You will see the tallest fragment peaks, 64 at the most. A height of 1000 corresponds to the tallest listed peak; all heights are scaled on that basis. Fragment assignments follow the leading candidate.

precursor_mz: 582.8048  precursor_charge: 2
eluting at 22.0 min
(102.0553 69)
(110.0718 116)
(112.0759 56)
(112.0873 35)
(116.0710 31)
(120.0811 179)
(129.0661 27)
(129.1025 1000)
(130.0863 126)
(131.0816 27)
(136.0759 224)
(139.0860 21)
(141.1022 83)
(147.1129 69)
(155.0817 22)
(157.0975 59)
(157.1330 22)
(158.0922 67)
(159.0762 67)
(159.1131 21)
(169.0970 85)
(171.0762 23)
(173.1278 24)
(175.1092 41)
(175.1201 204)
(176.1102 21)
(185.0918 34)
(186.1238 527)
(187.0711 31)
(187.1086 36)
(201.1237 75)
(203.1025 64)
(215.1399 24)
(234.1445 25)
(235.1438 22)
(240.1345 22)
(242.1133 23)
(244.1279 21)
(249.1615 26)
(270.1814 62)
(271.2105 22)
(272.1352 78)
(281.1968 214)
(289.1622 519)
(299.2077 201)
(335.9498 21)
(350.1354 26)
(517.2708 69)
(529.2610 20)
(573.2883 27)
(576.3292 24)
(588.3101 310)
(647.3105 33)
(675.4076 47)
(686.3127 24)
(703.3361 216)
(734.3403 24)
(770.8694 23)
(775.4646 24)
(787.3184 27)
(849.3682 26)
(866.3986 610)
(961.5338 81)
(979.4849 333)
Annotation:
112.09  imm. R-NH3
136.08  imm. Y
158.09  y1-NH3
159.08  DA-CO internal
169.10  b2-NH3
175.12  y1
186.12  b2
187.07  DA internal
271.21  a3
272.14  y2-NH3
281.20  b3-H2O
289.16  y2
299.21  b3
350.14  YDA internal
517.27  y4
588.31  y5
686.31  y6-NH3
703.34  y6
849.37  y7-NH3
866.40  y7
979.48  y8
Proposed peptides: {"GKIYDALDNR": "99%"}
Molecular formula: C50H81N15O17
Intensity explained: 58%
Backbone bonds with an ion: 7 of 9
Observed mass: 1163.595 Da

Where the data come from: The sample derives from Homo sapiens. The peptides come from proteins digested with trypsin. Ion dissociation was performed by HCD.